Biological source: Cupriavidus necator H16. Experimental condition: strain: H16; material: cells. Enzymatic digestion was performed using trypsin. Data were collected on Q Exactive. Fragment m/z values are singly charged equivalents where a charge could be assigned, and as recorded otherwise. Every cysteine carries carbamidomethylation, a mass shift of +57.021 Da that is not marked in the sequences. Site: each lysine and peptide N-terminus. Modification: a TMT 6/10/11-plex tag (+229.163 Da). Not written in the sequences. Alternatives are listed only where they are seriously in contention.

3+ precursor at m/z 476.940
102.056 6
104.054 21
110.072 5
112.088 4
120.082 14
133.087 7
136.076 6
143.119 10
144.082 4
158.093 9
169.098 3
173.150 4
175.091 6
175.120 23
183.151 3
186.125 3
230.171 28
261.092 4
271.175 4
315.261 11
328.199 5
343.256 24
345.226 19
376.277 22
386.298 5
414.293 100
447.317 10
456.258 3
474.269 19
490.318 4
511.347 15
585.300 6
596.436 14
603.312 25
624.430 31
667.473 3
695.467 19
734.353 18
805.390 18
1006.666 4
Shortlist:
1. IAPIAMEEGLR: 99%
Modified residues: only the fixed ones
Formula: C60[13C]4H110N15[15N]O18S
Calculated monoisotopic mass: 1427.8009 Da
Explained intensity: 81%
Measured neutral mass: 1427.798 Da
Order taken from the database: G9-L10
Fragment assignments:
102.056 6 imm E
104.054 21 imm M
110.072 5 none
112.088 4 imm R-NH3
120.082 14 none
133.087 7 none
136.076 6 none
143.119 10 none
144.082 4 none
158.093 9 y1-NH3
169.098 3 AP internal
173.150 4 none
175.091 6 none
175.120 23 y1
183.151 3 none
186.125 3 none
230.171 28 whole tag
261.092 4 ME internal
271.175 4 y2-NH3
315.261 11 a1
328.199 5 y3-NH3
343.256 24 b1
345.226 19 y3
376.277 22 none
386.298 5 a2
414.293 100 b2
447.317 10 none
456.258 3 y4-H2O
474.269 19 y4
490.318 4 none
511.347 15 b3
585.300 6 y5-H2O
596.436 14 a4
603.312 25 y5
624.430 31 b4
667.473 3 a5
695.467 19 b5
734.353 18 y6
805.390 18 y7
1006.666 4 none